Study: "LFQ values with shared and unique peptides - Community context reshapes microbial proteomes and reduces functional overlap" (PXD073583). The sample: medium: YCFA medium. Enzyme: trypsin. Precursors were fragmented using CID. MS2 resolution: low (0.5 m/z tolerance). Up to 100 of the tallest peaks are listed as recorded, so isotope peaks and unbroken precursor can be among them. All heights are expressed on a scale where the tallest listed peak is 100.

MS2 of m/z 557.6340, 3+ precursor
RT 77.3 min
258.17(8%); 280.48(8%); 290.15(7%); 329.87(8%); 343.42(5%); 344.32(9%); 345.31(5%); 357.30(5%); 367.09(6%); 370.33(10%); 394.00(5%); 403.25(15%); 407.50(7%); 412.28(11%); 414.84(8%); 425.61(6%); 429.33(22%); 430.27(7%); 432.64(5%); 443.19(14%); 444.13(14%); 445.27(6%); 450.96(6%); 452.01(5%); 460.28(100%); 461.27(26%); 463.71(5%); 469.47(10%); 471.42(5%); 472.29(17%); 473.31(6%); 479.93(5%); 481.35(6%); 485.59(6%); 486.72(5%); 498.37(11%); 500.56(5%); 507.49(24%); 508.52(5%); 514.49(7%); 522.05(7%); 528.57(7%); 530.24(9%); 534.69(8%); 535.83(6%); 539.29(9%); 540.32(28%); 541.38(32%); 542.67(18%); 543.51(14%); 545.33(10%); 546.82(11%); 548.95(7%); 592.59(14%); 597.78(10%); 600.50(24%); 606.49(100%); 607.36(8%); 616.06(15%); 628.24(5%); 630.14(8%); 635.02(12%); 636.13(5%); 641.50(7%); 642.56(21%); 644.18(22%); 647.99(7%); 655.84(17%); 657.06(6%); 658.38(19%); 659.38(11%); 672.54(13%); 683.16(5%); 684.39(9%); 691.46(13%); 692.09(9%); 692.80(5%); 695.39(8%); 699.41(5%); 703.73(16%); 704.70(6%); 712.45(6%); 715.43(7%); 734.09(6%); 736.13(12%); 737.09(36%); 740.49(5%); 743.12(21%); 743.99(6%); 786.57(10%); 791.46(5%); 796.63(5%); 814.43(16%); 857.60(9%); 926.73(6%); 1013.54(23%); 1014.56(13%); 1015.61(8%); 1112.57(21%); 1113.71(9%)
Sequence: VSWVGDGIAQVVGLDR
Probability correct: 99%
Precursor mass error: +0.8 ppm
Cleavages seen: 9 of 15
Species: Butyrivibrio fibrisolvens
Observed mass: 1669.880 Da
Annotation:
mz,ion
290.15,y2
329.87,y6^2
403.25,y3
429.33,y8^2
443.19,b9^2 or y4-17
460.28,y4
461.27,y4 isotope
472.29,b4
473.31,b4 isotope
498.37,b10-18^2
507.49,b10^2
514.49,y10^2
541.38,y5-18
600.50,y12^2
606.49,b12^2
635.02,b13^2
658.38,y6
691.46,b14^2
743.12,y14^2
786.57,y15^2 or y7
814.43,b8
857.60,y8
1013.54,b10
1014.56,b10 isotope
1112.57,b11
1113.71,b11 isotope